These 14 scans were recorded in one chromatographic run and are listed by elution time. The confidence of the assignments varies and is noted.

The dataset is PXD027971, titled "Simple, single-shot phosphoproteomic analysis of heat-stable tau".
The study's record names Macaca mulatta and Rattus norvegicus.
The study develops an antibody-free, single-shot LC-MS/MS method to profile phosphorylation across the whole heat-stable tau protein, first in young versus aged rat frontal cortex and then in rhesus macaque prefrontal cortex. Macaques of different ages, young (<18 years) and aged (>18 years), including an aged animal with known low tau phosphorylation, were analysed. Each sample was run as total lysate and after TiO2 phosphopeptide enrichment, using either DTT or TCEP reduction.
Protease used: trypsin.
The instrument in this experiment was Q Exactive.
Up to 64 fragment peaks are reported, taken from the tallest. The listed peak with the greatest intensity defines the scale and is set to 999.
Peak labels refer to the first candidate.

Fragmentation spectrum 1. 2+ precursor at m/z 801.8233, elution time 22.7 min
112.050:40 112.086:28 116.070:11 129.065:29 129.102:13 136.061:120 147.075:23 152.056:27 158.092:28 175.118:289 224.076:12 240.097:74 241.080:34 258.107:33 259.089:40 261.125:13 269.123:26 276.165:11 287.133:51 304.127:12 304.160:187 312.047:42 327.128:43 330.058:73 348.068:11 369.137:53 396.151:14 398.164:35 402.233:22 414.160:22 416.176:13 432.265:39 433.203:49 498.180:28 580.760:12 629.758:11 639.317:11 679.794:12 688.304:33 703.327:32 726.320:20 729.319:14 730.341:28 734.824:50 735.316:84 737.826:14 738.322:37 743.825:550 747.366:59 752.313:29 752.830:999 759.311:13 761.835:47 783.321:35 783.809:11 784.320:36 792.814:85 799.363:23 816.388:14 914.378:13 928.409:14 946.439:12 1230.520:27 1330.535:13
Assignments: 752.830 -> precursor-H3PO4++, 175.118 -> y_1, 792.814 -> precursor-H2O++, 240.097 -> b_2-H2O, 747.366 -> y_6, 327.128 -> b_3-H2O, 259.089 -> internal EE, 432.265 -> y_3, 241.080 -> b_2-NH3, 258.107 -> b_2, 688.304 -> y_12-H3PO4++, 158.092 -> y_1-NH3, 112.086 -> immonium R-NH3, 730.341 -> y_6-NH3, 414.160 -> b_4-H2O, 816.388 -> y_7-H3PO4, 1330.535 -> b_12-H3PO4, 914.378 -> y_7, 580.760 -> y_10-H3PO4++, 629.758 -> y_10++
Match: EQSSQES[+79.9663]GEETRR
How sure: probable
Other contenders: EQSS[+79.9663]QESGEETRR - outside chance
Localization is not certain.
Precursor mass error: +0.1 ppm
Matched intensity: 49%
Bond coverage: 6 of 12
From protein: Secretogranin-1 (Chgb, O35314)
Residues whose order the peaks leave open: E1-Q2, S4-E6, G8-E10, T11-R12

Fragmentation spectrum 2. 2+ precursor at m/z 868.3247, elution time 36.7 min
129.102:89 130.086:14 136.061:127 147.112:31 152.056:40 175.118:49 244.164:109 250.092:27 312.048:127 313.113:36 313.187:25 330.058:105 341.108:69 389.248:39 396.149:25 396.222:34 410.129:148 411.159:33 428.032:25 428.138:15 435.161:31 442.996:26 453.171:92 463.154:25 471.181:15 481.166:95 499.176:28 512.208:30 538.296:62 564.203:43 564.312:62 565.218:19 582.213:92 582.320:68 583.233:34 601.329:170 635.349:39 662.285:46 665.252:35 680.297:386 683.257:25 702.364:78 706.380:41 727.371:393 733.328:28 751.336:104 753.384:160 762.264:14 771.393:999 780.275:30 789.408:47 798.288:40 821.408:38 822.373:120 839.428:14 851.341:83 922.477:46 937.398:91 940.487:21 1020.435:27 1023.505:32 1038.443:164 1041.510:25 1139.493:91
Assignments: 680.297 -> y_6, 1038.443 -> y_10, 822.373 -> y_8, 244.164 -> y_2, 751.336 -> y_7, 937.398 -> y_9, 1139.493 -> y_11, 129.102 -> y_1-H2O, 341.108 -> b_4-H2O, 582.320 -> y_6-H3PO4, 662.285 -> y_6-H2O, 411.159 -> y_3, 147.112 -> y_1, 512.208 -> y_4, 499.176 -> b_6-H3PO4, 733.328 -> y_7-H2O, 1020.435 -> y_10-H2O, 1041.510 -> y_11-H3PO4, 313.187 -> y_3-H3PO4, 428.138 -> b_5-H3PO4, 839.428 -> y_9-H3PO4, 130.086 -> y_1-NH3
Match: EGDGS[+79.9663]ATTDAAPATS[+79.9663]PK
How sure: secure
Other contenders: none
Precursor mass error: -2.2 ppm
Matched intensity: 30%
Bond coverage: 10 of 16
From protein: Neuromodulin (Gap43, P07936)
Residues whose order the peaks leave open: E1-A6, P12-A13

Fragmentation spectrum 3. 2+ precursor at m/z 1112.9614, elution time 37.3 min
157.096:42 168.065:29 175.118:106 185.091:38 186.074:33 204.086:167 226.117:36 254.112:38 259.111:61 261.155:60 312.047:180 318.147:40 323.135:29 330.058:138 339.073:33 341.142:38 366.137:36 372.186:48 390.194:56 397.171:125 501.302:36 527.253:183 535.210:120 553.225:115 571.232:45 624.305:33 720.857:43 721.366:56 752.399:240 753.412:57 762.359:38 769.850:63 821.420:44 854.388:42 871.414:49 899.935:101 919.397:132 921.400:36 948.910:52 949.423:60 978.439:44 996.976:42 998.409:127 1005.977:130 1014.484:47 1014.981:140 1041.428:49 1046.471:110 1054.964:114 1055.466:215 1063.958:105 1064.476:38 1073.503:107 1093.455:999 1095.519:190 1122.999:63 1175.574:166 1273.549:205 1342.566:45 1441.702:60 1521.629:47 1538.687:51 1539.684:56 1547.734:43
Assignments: 752.399 -> y_6, 1273.549 -> y_10, 527.253 -> y_4, 1175.574 -> y_10-H3PO4, 919.397 -> y_7, 397.171 -> b_4-H2O, 1063.958 -> precursor-H3PO4++, 769.850 -> y_13-H3PO4++, 261.155 -> y_2, 390.194 -> y_3, 1539.684 -> y_13-H3PO4 isotope, 1538.687 -> y_13-H3PO4, 372.186 -> y_3-H2O, 571.232 -> b_6-H2O, 1342.566 -> y_11-H3PO4, 821.420 -> y_7-H3PO4, 854.388 -> b_9-H3PO4
Match: ETPSSSPVS[+79.9663]PQES[+79.9663]PKHENK
How sure: secure
Other contenders: none
Precursor mass error: -0.2 ppm
Matched intensity: 27%
Bond coverage: 6 of 18
Residues whose order the peaks leave open: E1-S9, P10-E12, P14-K15, N18-K19

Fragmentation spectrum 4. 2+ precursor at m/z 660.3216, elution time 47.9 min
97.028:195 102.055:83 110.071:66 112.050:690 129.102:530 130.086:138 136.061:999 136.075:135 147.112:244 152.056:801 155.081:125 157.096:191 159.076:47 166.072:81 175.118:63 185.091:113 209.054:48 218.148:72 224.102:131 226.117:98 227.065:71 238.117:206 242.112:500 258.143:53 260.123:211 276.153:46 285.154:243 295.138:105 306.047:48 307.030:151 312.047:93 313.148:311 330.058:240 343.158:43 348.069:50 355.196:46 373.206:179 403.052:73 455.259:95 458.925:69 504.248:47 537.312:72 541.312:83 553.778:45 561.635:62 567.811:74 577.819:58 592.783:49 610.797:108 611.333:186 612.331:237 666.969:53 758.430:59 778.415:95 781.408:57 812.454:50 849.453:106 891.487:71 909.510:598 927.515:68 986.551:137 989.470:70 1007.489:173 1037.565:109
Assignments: 909.510 -> y_8-H3PO4, 129.102 -> y_1-H2O, 242.112 -> b_3, 313.148 -> b_4, 147.112 -> y_1, 285.154 -> a_4, 157.096 -> a_2, 611.333 -> precursor-H3PO4++, 373.206 -> y_3, 1007.489 -> y_8, 130.086 -> y_1-NH3, 224.102 -> b_3-H2O, 185.091 -> b_2, 1037.565 -> y_10-H3PO4, 849.453 -> b_9-H3PO4, 295.138 -> b_4-H2O, 226.117 -> internal PGA, 455.259 -> y_8-H3PO4++, 102.055 -> immonium E, 567.811 -> y_11-H3PO4++, 989.470 -> y_8-H2O, 258.143 -> y_2-H2O, 812.454 -> y_7-H3PO4, 504.248 -> y_8++, 355.196 -> y_3-H2O, 276.153 -> y_2
Match: SPGAPSIRT[+79.9663]PEK
How sure: probable
Other contenders: SPGAPS[+79.9663]IRTPEK - outside chance
Localization is not certain.
Precursor mass error: +0.3 ppm
Matched intensity: 44%
Bond coverage: 6 of 11
Residues whose order the peaks leave open: S1-P2, P5-T9

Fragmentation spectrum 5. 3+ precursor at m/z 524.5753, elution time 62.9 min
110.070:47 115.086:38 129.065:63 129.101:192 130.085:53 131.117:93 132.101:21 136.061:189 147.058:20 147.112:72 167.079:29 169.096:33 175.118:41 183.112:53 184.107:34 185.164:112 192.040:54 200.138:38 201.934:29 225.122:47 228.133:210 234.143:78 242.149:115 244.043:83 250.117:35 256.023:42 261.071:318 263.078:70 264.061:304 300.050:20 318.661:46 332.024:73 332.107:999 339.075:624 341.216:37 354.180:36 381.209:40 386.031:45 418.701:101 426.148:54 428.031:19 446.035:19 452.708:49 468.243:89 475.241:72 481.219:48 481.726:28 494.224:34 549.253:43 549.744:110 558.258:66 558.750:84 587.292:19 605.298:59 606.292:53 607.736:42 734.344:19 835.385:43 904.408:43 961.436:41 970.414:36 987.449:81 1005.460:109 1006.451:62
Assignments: 228.133 -> b_3, 129.101 -> y_1-H2O, 1005.460 -> y_9-H3PO4, 468.243 -> y_4, 234.143 -> y_2, 147.112 -> y_1, 129.065 -> b_2, 605.298 -> y_5, 130.085 -> y_1-NH3, 452.708 -> y_8-H3PO4++, 110.070 -> immonium H, 835.385 -> y_7, 904.408 -> y_8-H3PO4, 607.736 -> y_10-NH3++, 381.209 -> y_3, 200.138 -> a_3, 341.216 -> b_4, 734.344 -> y_6, 587.292 -> y_5-H2O
Match: AGVIQTS[+79.9663]TEHSFSK
How sure: probable
Other contenders: none
Precursor mass error: +0.8 ppm
Matched intensity: 22%
Bond coverage: 10 of 13
From protein: Microtubule-associated protein (Map2, A0A8I6GHK9)
Residues whose order the peaks leave open: A1-G2, Q5-S7

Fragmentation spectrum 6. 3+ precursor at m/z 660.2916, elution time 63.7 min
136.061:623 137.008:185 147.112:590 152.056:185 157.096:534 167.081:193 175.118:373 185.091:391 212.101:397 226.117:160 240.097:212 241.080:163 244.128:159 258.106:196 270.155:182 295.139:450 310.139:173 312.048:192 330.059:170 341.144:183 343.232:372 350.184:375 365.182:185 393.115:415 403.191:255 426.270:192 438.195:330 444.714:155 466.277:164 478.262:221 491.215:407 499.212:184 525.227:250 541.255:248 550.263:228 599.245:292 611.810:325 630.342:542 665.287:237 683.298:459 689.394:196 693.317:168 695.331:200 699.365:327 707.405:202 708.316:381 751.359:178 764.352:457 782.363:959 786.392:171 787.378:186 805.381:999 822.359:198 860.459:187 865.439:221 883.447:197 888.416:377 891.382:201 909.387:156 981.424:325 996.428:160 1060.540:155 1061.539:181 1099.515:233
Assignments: 805.381 -> y_7, 782.363 -> b_8, 147.112 -> y_1, 157.096 -> a_2, 683.298 -> b_7, 764.352 -> b_8-H2O, 393.115 -> internal PNT[+79.9663], 212.101 -> internal PN, 185.091 -> b_2, 888.416 -> y_8-H3PO4, 343.232 -> y_3, 438.195 -> internal PPDQ, 599.245 -> y_10++, 403.191 -> y_7++, 525.227 -> b_5, 665.287 -> b_7-H2O, 1099.515 -> y_10-H3PO4, 550.263 -> y_10-H3PO4++, 707.405 -> y_7-H3PO4, 167.081 -> b_2-H2O, 426.270 -> y_4-H3PO4, 787.378 -> y_7-H2O, 499.212 -> internal PDQSA, 341.144 -> internal PDQ, 310.139 -> internal PPD, 444.714 -> y_8-H3PO4++
Match: SPPDQSAVPNT[+79.9663]PPST[+79.9663]PVK
How sure: probable
Other contenders: SPPDQSAVPNT[+79.9663]PPS[+79.9663]TPVK - outside chance
Localization is not certain.
Precursor mass error: +2.2 ppm
Matched intensity: 50%
Bond coverage: 7 of 17
From protein: Alpha-adducin (Add1, Q63028)
Residues whose order the peaks leave open: S1-P2, P3-Q5, S6-A7, P9-T11, P12-T15, P16-V17

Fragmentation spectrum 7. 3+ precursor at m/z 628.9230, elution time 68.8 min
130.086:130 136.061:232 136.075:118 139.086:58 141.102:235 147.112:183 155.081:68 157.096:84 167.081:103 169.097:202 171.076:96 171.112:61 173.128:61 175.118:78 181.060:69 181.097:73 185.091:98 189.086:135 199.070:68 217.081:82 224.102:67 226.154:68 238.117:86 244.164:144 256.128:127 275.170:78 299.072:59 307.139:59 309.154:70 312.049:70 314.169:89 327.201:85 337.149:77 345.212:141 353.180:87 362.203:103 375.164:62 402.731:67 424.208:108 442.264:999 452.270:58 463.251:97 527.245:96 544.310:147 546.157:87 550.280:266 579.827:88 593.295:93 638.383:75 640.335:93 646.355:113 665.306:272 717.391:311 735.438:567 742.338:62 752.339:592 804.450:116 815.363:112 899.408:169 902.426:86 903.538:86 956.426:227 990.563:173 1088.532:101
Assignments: 752.339 -> y_8, 665.306 -> y_7, 550.280 -> y_6, 956.426 -> y_10, 147.112 -> y_1, 899.408 -> y_9, 189.086 -> a_2, 130.086 -> y_1-NH3, 136.075 -> immonium Y, 362.203 -> y_4, 463.251 -> y_5, 527.245 -> y_11++, 217.081 -> b_2, 275.170 -> y_3, 199.070 -> b_2-H2O, 742.338 -> y_15-H3PO4++
Match: ESSPTYS[+79.9663]PGFSDSTSGAK
How sure: favoured
Other contenders: ESS[+79.9663]PTYSPGFSDSTSGAK - outside chance; ESSPT[+79.9663]YSPGFSDSTSGAK - outside chance
Localization is not certain.
From protein: Microtubule-associated protein 1B (Map1b, P15205)

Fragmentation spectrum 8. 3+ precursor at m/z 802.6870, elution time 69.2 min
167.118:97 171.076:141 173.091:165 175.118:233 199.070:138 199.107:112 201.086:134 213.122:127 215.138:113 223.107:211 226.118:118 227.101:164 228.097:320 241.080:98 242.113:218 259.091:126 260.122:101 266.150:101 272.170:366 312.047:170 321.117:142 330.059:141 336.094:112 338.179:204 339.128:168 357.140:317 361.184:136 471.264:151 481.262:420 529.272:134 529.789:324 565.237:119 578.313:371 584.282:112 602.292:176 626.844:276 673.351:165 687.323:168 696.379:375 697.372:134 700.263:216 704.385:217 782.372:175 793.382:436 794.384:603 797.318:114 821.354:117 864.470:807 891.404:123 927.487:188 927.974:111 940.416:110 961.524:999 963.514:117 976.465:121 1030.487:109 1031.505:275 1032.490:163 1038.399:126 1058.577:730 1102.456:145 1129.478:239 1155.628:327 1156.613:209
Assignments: 961.524 -> y_9, 864.470 -> y_8, 1058.577 -> y_10, 481.262 -> y_9++, 696.379 -> y_6, 578.313 -> y_11++, 1155.628 -> y_11, 529.789 -> y_10++, 357.140 -> b_4-H3PO4, 626.844 -> y_12++, 175.118 -> y_1, 242.113 -> internal PSG, 927.487 -> y_19-H3PO4++, 471.264 -> y_4, 199.070 -> b_2-H2O, 976.465 -> y_19++, 226.118 -> internal PQ, 336.094 -> internal GT[+79.9663]P, 266.150 -> internal PPA
Match: [+42.0106]-SSGT[+79.9663]PPPS[+79.9663]PSGPPPPPAPQPQAR
How sure: uncertain
Other contenders: [+42.0106]-SS[+79.9663]GTPPPS[+79.9663]PSGPPPPPAPQPQAR - outside chance; [+42.0106]-S[+79.9663]SGTPPPS[+79.9663]PSGPPPPPAPQPQAR - outside chance; [+42.0106]-SSGT[+79.9663]PPPSPS[+79.9663]GPPPPPAPQPQAR - outside chance
Localization is not certain.

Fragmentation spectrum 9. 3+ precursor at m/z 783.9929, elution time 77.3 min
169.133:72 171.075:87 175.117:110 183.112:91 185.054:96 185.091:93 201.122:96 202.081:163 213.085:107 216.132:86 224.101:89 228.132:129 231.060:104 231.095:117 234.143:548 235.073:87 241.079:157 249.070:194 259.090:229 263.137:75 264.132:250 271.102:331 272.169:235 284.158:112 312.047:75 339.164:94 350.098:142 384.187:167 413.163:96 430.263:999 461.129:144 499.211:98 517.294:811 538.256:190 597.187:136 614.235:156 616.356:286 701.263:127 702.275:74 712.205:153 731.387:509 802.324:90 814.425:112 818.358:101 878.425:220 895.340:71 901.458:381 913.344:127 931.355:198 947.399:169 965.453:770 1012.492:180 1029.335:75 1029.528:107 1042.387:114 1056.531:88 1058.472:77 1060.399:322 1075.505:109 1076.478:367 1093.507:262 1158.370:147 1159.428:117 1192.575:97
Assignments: 430.263 -> y_4, 517.294 -> y_5, 965.453 -> y_9, 234.143 -> y_2, 731.387 -> y_7, 901.458 -> y_9-CH4SO, 1076.478 -> y_10-NH3, 271.102 -> b_3-H3PO4, 1060.399 -> b_10-H3PO4, 616.356 -> y_6, 1093.507 -> y_10, 259.090 -> internal EE, 878.425 -> y_8, 931.355 -> b_9-H3PO4, 538.256 -> y_10-H2O++, 384.187 -> b_4-H3PO4, 202.081 -> b_2, 241.079 -> internal EE-H2O, 614.235 -> b_6-H3PO4, 712.205 -> b_6, 1158.370 -> b_10, 350.098 -> internal SM[+15.9949]D, 597.187 -> b_5, 228.132 -> internal VQ, 701.263 -> b_7-H3PO4, 231.095 -> internal TE, 814.425 -> y_8-CH4SO, 284.158 -> internal VSP, 1075.505 -> y_10-H2O, 213.085 -> internal TE-H2O, 231.060 -> internal DD, 499.211 -> b_5-H3PO4, 1192.575 -> y_11, 185.054 -> b_2-NH3, 185.091 -> internal SP, 235.073 -> internal SM[+15.9949], 216.132 -> y_2-H2O, 1029.335 -> b_9
Match: SNS[+79.9663]LDDSTEEVQSM[+15.9949]DVSPVSK
How sure: probable
Other contenders: none
Precursor mass error: +0.1 ppm
Matched intensity: 75%
Bond coverage: 13 of 20
Residues whose order the peaks leave open: S1-N2, S3-D5, S7-E9, P18-V19, S20-K21

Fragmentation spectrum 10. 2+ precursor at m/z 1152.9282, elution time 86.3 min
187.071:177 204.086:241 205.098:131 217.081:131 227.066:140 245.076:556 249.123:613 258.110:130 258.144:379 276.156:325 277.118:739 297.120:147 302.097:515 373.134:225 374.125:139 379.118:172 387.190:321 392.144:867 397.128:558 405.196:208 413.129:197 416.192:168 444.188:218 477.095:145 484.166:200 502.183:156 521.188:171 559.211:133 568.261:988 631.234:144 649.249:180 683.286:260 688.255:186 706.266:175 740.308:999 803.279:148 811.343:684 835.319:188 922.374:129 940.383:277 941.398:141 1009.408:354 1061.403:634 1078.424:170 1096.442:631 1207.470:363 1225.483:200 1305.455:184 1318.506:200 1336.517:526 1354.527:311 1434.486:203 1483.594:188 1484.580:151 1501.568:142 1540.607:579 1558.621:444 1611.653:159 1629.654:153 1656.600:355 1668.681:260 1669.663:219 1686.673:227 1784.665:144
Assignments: 740.308 -> y_6, 568.261 -> y_4, 392.144 -> b_3, 277.118 -> b_2, 811.343 -> y_7, 1096.442 -> y_10-H3PO4, 249.123 -> a_2, 245.076 -> internal ED, 302.097 -> internal DEG, 1558.621 -> y_14-H3PO4, 258.144 -> y_2-H2O, 1656.600 -> y_14, 1009.408 -> y_9-H3PO4, 276.156 -> y_2, 387.190 -> y_3-H2O, 1354.527 -> y_12-H3PO4, 940.383 -> y_8, 683.286 -> y_5, 1686.673 -> y_16-H3PO4, 373.134 -> internal DEGA, 405.196 -> y_3, 1434.486 -> y_12-H2O, 1225.483 -> y_11-H3PO4, 835.319 -> b_8-H2O, 688.255 -> b_7-H2O, 1305.455 -> y_11-H2O, 649.249 -> b_6, 187.071 -> internal EG, 706.266 -> b_7, 521.188 -> b_4, 1629.654 -> y_15-H3PO4, 631.234 -> b_6-H2O, 1784.665 -> y_16, 227.066 -> internal ED-H2O, 205.098 -> internal GF, 217.081 -> internal ES, 258.110 -> internal EGA, 922.374 -> y_8-H2O
Match: FEDEGAGFEESS[+79.9663]EAGDYEEK
How sure: favoured
Other contenders: FEDEGAGFEES[+79.9663]SEAGDYEEK - outside chance
Localization is not certain.
From protein: Microtubule-associated protein 1B (Map1b, P15205)

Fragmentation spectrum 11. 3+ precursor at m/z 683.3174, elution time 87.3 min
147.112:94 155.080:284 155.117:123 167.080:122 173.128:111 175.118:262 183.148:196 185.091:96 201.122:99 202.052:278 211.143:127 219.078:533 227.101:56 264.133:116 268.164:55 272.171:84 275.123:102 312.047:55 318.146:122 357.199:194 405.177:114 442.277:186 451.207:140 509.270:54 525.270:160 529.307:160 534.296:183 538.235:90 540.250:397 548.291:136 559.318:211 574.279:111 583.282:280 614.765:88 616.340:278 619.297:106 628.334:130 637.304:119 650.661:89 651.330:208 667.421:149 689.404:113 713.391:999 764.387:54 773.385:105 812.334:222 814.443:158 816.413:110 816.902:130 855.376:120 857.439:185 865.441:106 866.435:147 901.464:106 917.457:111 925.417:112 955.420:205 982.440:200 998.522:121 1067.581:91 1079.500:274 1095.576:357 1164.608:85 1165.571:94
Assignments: 713.391 -> y_7, 219.078 -> b_2, 1095.576 -> y_11, 155.080 -> b_2-CH4SO, 616.340 -> y_6, 175.118 -> y_1, 651.330 -> y_13-H3PO4++, 357.199 -> y_7++, 442.277 -> y_4, 529.307 -> y_5, 814.443 -> y_8, 866.435 -> y_17-H3PO4++, 548.291 -> y_11++, 816.902 -> y_16-H3PO4++, 318.146 -> b_3, 167.080 -> internal SP-H2O, 998.522 -> y_10, 855.376 -> b_8-H3PO4, 405.177 -> b_4, 901.464 -> y_9, 773.385 -> y_15-H3PO4++, 185.091 -> internal SP, 268.164 -> internal PGI
Match: AM[+15.9949]VSPFHS[+79.9663]PPSTPSSPGIR
How sure: secure
Other contenders: none
Precursor mass error: +3.4 ppm
Matched intensity: 47%
Bond coverage: 12 of 18
From protein: RCSD domain containing 1 (Rcsd1, A0A8I5YCC4)
Residues whose order the peaks leave open: A1-M2, P5-S8, P16-I18

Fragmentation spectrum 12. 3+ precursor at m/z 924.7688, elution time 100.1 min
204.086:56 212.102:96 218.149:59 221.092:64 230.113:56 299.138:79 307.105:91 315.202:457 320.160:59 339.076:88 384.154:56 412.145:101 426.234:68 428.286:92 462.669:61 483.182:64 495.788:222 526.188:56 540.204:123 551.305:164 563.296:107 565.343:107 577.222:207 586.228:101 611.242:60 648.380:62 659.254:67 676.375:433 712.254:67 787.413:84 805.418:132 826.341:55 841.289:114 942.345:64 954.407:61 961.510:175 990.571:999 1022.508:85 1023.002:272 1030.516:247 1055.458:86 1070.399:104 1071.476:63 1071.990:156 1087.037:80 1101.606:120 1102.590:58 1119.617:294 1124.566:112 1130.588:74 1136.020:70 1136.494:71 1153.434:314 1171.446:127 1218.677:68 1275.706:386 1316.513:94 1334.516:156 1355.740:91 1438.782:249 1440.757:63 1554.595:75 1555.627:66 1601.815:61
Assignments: 990.571 -> y_9, 315.202 -> y_3, 676.375 -> y_6-NH3, 1275.706 -> y_12, 1153.434 -> b_10-H2O, 1119.617 -> y_10, 1438.782 -> y_13, 495.788 -> y_9++, 577.222 -> b_10-H2O++, 551.305 -> y_10-H2O++, 1334.516 -> b_11, 1171.446 -> b_10, 1101.606 -> y_10-H2O, 841.289 -> b_7, 563.296 -> internal PSLQH, 565.343 -> y_5, 1070.399 -> b_9, 586.228 -> b_10++, 412.145 -> b_7-H2O++, 212.102 -> internal TQ-H2O, 1316.513 -> b_11-H2O, 428.286 -> y_4, 1022.508 -> y_18-NH3++, 1554.595 -> b_13, 426.234 -> internal PSLQ, 1218.677 -> y_11, 712.254 -> b_6, 659.254 -> b_11-NH3++, 942.345 -> b_8, 221.092 -> internal YG, 1601.815 -> y_14, 462.669 -> b_8-H2O++, 218.149 -> y_2, 320.160 -> internal YGV, 1102.590 -> y_10-NH3, 384.154 -> internal YYG, 230.113 -> internal TQ, 526.188 -> b_4
Match: KT[+79.9663]TDADETQTYYGVEPSLQHLPAK
How sure: favoured
Other contenders: KTT[+79.9663]DADETQTYYGVEPSLQHLPAK - outside chance
Localization is not certain.
From protein: Ermin (Ermn, Q5RJL0)

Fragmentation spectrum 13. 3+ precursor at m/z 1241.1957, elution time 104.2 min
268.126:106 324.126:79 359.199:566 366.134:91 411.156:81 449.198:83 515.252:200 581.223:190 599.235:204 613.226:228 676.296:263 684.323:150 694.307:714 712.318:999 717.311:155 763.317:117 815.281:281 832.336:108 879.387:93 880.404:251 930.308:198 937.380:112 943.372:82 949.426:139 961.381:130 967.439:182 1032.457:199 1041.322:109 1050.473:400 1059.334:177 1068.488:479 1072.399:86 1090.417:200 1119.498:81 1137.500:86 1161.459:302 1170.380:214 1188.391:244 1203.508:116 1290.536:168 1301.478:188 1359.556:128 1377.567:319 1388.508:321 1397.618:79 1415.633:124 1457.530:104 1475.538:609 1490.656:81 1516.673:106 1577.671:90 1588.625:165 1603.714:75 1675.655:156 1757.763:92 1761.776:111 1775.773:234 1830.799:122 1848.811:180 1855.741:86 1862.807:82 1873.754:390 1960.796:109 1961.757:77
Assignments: 712.318 -> b_7, 694.307 -> b_7-H2O, 1475.538 -> y_13, 359.199 -> y_3, 1068.488 -> b_11, 1050.473 -> b_11-H2O, 1873.754 -> y_17, 1388.508 -> y_12, 1377.567 -> y_13-H3PO4, 815.281 -> y_7, 880.404 -> b_9, 1188.391 -> y_10, 1775.773 -> y_17-H3PO4, 613.226 -> y_5, 1170.380 -> y_10-H2O, 599.235 -> b_6, 515.252 -> y_5-H3PO4, 1090.417 -> y_10-H3PO4, 930.308 -> y_8, 581.223 -> b_6-H2O, 1301.478 -> y_11, 967.439 -> b_10, 1848.811 -> b_19, 1290.536 -> y_12-H3PO4, 1588.625 -> y_14, 1675.655 -> y_15, 717.311 -> y_7-H3PO4, 684.323 -> a_7, 949.426 -> b_10-H2O, 961.381 -> y_9-H3PO4, 1415.633 -> b_14, 1830.799 -> b_19-H2O, 1203.508 -> y_11-H3PO4, 937.380 -> y_17++, 1761.776 -> b_18, 1960.796 -> y_18, 832.336 -> y_8-H3PO4, 1516.673 -> b_15, 1457.530 -> y_13-H2O, 1577.671 -> y_15-H3PO4, 1855.741 -> y_17-H2O, 449.198 -> internal TPSY, 1862.807 -> y_18-H3PO4, 411.156 -> b_4, 1490.656 -> y_14-H3PO4, 324.126 -> b_3, 1397.618 -> b_14-H2O, 1603.714 -> b_16
Match: GEHSSTLPASTPSYTSGTSPTSLSSLEEDSDSS[+79.9663]PSR
How sure: favoured
Other contenders: GEHSSTLPASTPSYTSGTSPTSLSSLEEDSDS[+79.9663]SPSR - outside chance
Localization is not certain.

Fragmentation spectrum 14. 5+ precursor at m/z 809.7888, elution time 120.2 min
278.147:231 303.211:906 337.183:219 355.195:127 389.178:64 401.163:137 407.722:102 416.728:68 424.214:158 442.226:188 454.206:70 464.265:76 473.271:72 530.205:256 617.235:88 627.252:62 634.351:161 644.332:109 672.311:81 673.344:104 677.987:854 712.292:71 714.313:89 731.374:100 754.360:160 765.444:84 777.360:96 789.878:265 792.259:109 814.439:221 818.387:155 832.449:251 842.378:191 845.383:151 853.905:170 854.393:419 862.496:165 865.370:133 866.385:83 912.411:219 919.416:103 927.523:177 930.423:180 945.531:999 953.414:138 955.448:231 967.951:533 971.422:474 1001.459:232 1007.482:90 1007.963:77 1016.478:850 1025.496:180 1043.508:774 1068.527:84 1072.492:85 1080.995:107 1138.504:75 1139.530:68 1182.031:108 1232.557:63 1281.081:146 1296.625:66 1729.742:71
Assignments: 945.531 -> b_9-H3PO4, 303.211 -> y_2, 677.987 -> y_18+++, 1016.478 -> y_18++, 1043.508 -> b_9, 967.951 -> y_17++, 854.393 -> y_23+++, 789.878 -> y_14++, 530.205 -> internal PTSDE, 832.449 -> b_8-H3PO4, 1001.459 -> y_28+++, 278.147 -> b_3-H3PO4, 955.448 -> y_8, 912.411 -> b_8-H2O, 442.226 -> internal PGVTS, 1025.496 -> b_9-H2O, 930.423 -> b_8, 853.905 -> y_15++, 634.351 -> b_6-H3PO4, 754.360 -> y_13++, 818.387 -> y_7, 845.383 -> y_15-NH3++, 1281.081 -> y_23++, 401.163 -> internal PTSD, 355.195 -> internal PGVT, 644.332 -> y_5, 1182.031 -> y_21++, 1080.995 -> y_19++, 919.416 -> y_16++, 714.313 -> b_6-H2O, 1072.492 -> y_19-NH3++, 1068.527 -> y_9, 1007.963 -> y_18-NH3++, 1138.504 -> y_20++, 473.271 -> b_9-H3PO4++, 454.206 -> internal PPMQ, 416.728 -> b_8-H3PO4++, 1232.557 -> y_22++, 627.252 -> internal PTSDEP
Match: T[+79.9663]PPKDLPTIPGVTSPTSDEPPMQASQSHLHSSPEDKR
How sure: secure
Other contenders: none
Precursor mass error: +3.5 ppm
Matched intensity: 75%
Bond coverage: 18 of 36
From protein: Eukaryotic translation initiation factor 4E-binding protein 1 (Eif4ebp1, Q62622)
Residues whose order the peaks leave open: T1-T8, P10-S14, S25-H28, P33-D35, K36-R37